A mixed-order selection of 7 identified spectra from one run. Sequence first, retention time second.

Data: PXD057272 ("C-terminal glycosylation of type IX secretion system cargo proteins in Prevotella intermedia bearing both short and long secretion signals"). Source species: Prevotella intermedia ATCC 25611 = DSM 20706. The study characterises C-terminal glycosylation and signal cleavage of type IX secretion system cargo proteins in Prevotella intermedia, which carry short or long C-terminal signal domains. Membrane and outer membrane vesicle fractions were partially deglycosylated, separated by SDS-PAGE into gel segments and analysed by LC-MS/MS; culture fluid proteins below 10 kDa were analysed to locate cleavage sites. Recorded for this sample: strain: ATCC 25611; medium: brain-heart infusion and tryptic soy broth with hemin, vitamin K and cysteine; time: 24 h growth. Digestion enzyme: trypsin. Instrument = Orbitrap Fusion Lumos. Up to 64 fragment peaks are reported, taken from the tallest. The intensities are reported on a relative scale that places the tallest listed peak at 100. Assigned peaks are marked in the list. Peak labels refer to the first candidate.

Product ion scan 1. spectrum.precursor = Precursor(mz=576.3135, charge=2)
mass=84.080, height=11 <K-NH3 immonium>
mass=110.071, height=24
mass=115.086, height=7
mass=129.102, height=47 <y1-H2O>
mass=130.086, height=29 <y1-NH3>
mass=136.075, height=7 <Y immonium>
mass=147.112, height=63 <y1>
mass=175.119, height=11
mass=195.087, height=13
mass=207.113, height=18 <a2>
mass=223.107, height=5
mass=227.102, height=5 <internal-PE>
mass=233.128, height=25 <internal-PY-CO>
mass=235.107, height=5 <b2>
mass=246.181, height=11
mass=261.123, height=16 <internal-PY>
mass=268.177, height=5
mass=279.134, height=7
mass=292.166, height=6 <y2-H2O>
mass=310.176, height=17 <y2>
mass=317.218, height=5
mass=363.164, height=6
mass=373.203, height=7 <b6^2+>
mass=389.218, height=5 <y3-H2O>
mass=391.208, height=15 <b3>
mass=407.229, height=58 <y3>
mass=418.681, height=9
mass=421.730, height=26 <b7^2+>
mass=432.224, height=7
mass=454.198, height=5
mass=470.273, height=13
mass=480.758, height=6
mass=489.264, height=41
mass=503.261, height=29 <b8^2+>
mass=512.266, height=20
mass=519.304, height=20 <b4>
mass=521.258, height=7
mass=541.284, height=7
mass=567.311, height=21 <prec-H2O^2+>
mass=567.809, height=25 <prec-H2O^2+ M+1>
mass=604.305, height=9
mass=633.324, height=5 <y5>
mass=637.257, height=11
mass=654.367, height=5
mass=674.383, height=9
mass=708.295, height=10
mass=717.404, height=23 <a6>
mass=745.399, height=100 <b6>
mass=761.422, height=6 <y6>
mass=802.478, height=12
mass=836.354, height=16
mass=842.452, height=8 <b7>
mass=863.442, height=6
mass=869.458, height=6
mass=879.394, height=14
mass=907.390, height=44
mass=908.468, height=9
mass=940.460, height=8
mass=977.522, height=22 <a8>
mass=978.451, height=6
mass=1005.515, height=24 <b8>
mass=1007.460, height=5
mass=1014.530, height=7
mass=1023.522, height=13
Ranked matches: {"SFRKPEPYK": "99%"}
Probable co-eluting peptide: SYRDDAQAVK (2+), giving 246.181 (y2), 317.218 (y3), 637.257 (b5), 708.295 (b6), 836.354 (b7), 907.390 (b8)
RT (min): 20.5

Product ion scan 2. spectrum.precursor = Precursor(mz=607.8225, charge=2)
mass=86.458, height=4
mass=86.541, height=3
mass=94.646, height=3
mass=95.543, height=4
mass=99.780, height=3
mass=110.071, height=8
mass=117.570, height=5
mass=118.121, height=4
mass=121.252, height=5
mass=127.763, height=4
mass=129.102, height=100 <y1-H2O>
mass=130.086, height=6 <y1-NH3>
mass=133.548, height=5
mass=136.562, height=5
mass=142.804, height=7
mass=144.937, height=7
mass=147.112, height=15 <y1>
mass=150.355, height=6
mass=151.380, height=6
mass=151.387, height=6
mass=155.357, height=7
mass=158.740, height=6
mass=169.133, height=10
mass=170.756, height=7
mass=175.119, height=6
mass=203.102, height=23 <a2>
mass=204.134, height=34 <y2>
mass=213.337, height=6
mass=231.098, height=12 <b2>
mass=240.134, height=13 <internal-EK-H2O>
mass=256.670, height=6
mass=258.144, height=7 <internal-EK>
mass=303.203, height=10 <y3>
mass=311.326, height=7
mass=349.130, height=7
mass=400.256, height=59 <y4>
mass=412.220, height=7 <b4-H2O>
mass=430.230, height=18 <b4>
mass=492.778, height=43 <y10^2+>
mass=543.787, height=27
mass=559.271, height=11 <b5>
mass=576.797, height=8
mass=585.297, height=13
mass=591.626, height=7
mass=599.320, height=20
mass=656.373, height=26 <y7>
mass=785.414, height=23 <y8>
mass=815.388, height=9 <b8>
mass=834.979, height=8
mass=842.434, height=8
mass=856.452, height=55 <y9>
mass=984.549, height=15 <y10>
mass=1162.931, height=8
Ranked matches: {"TEKAEGAQPVGK": "99%"}
RT (min): 17.6

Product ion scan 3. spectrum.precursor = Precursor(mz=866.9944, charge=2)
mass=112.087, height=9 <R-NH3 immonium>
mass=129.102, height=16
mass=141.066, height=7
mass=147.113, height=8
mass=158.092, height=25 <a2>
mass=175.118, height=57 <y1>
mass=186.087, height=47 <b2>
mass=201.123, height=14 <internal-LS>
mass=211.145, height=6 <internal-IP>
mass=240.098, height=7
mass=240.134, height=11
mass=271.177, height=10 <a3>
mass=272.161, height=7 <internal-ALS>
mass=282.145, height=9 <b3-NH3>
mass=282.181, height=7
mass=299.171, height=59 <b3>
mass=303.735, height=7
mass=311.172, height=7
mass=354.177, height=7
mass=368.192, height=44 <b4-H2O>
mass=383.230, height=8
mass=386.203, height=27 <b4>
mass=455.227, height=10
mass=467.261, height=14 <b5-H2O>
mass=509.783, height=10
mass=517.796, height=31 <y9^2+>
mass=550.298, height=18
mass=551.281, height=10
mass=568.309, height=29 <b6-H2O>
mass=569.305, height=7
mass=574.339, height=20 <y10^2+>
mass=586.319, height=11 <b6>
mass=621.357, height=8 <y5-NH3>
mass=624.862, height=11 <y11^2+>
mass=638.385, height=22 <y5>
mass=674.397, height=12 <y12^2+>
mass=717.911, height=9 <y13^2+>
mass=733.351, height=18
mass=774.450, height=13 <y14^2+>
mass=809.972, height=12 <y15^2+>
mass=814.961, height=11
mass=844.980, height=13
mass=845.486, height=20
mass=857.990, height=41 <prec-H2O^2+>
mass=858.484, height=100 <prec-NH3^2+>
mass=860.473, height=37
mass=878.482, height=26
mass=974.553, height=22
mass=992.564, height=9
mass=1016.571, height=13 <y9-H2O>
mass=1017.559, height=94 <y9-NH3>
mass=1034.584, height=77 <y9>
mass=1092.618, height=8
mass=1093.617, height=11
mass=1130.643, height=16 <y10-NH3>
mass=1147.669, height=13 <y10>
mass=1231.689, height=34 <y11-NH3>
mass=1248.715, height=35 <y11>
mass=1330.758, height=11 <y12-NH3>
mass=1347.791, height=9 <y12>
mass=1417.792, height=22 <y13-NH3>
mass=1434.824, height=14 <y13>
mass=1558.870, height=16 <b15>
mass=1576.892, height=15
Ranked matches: {"NALSVTIPLGEGIHRR": "99%"}
RT (min): 34.3

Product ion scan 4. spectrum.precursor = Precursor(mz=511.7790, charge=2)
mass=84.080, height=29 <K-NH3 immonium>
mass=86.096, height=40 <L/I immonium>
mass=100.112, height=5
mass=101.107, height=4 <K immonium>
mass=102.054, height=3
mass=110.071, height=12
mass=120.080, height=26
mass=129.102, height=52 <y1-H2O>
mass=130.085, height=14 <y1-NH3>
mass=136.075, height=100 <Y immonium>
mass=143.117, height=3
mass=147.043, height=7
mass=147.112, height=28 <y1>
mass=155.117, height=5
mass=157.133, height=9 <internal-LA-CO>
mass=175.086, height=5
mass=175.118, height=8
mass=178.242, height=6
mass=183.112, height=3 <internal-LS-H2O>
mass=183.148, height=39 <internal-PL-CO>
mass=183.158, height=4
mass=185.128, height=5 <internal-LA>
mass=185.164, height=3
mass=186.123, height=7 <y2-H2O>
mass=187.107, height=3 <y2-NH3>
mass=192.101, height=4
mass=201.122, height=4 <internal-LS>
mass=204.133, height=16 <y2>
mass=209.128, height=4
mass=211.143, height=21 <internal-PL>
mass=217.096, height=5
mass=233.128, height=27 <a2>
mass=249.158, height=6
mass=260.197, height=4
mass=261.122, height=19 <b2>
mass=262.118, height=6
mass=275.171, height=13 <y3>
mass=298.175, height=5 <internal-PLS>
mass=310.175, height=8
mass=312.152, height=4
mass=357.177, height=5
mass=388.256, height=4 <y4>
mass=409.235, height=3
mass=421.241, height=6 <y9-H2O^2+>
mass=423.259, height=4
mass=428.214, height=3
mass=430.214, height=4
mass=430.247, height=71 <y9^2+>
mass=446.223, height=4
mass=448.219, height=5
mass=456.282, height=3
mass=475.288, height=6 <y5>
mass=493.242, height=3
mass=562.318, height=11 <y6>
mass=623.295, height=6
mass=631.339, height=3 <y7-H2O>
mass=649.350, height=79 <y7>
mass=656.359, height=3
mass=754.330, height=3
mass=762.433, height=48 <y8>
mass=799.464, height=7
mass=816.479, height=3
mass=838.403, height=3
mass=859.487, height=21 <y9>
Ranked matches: {"YPLSSSLAGK": "99%"}
RT (min): 29.5

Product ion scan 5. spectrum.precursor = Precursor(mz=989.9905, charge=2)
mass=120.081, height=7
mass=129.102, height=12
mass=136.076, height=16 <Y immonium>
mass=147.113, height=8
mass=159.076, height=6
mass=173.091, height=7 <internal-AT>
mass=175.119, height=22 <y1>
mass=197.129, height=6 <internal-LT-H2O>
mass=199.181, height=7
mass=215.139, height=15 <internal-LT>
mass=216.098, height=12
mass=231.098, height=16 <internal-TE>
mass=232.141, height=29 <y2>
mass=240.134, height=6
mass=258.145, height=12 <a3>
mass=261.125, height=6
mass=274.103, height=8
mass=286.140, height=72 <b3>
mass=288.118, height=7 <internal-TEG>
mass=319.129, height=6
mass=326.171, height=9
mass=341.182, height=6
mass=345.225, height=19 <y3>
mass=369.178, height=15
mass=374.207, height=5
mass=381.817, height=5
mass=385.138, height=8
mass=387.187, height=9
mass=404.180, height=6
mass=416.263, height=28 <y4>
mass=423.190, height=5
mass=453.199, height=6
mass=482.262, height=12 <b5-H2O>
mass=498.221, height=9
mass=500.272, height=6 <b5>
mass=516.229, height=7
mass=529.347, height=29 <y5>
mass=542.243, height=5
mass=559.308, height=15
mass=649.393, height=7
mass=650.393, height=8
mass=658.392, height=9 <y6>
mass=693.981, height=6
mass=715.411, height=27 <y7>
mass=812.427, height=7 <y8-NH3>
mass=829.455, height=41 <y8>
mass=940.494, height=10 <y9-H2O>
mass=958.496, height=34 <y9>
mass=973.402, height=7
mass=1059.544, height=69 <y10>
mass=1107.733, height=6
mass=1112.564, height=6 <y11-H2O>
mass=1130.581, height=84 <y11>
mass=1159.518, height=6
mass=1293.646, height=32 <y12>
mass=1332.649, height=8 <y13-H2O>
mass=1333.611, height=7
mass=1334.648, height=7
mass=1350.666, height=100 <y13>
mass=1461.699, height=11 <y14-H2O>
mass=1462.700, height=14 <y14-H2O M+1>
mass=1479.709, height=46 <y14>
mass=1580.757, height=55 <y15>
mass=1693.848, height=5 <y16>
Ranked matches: {"GDILTEGYATENGELALGR": "99%"}
RT (min): 45.0

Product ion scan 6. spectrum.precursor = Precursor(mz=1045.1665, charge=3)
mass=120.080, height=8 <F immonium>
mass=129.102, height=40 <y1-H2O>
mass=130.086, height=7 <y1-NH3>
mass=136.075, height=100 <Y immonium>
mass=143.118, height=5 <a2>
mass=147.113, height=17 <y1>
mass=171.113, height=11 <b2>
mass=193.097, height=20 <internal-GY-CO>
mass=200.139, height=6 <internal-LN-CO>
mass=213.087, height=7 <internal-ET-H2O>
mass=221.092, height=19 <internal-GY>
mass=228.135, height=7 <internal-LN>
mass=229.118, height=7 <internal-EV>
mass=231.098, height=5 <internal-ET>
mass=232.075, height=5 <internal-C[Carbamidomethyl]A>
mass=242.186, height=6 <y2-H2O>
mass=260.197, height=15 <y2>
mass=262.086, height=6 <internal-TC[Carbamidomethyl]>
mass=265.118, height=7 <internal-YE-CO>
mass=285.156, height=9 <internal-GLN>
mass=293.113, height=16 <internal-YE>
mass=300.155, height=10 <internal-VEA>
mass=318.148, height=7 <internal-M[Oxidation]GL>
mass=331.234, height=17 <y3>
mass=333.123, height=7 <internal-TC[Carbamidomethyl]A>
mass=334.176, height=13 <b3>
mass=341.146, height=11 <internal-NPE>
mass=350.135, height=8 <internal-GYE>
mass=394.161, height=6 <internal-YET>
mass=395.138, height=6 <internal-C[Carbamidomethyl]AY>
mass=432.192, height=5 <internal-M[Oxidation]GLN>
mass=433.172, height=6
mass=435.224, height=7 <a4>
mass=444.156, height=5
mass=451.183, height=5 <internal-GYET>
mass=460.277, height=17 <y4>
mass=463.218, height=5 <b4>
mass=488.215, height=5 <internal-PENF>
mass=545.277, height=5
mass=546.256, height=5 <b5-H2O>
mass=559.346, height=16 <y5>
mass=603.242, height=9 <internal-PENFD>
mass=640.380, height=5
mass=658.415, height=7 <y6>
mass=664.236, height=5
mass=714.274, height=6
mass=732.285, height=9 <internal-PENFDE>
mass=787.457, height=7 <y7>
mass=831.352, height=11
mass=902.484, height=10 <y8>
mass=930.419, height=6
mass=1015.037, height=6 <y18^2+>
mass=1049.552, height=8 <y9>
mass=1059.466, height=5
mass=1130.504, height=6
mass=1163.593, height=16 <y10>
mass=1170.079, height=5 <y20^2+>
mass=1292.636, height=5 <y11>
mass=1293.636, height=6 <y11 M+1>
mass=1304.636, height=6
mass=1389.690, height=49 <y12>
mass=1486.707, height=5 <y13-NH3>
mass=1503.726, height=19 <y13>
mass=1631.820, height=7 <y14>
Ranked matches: {"IGYETC[Carbamidomethyl]AYM[Oxidation]GLNLKNPENFDEVVEALK": "99%"}
RT (min): 49.8

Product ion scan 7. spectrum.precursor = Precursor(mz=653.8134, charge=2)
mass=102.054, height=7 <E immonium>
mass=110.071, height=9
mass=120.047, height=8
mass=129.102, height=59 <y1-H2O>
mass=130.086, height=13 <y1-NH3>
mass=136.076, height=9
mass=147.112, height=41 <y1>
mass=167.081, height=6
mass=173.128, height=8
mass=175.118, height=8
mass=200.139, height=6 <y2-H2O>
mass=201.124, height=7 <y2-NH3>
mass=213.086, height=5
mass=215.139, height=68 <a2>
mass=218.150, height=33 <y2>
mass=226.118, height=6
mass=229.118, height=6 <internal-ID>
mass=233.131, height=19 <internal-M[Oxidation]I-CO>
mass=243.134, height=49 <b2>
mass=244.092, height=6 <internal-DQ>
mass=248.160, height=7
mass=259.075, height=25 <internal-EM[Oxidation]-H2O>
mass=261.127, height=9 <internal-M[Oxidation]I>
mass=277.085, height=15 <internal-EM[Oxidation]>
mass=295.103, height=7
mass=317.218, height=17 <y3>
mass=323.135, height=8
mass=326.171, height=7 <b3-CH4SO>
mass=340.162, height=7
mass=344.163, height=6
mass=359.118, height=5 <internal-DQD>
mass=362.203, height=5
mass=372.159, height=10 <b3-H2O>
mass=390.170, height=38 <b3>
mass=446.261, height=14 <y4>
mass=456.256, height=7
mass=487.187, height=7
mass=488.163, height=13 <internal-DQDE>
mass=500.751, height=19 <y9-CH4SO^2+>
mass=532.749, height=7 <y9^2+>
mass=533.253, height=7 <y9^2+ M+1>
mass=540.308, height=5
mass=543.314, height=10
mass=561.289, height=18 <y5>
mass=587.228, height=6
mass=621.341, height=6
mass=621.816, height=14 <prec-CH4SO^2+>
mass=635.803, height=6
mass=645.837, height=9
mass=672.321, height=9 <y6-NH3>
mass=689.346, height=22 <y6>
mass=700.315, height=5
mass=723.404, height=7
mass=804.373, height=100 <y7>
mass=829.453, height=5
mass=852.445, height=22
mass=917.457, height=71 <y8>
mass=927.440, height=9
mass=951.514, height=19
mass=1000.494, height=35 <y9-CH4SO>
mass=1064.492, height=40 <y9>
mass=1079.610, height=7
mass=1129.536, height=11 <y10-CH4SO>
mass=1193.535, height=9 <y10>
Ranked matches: {"IEM[Oxidation]IDQDEVAK": "99%"}
Probable co-eluting peptide: NNKVELTFNTK (2+), giving 248.160 (y2), 362.203 (y3), 456.256 (b4), 723.404 (y6), 852.445 (y7), 951.514 (y8), 1079.610 (y9)
RT (min): 26.8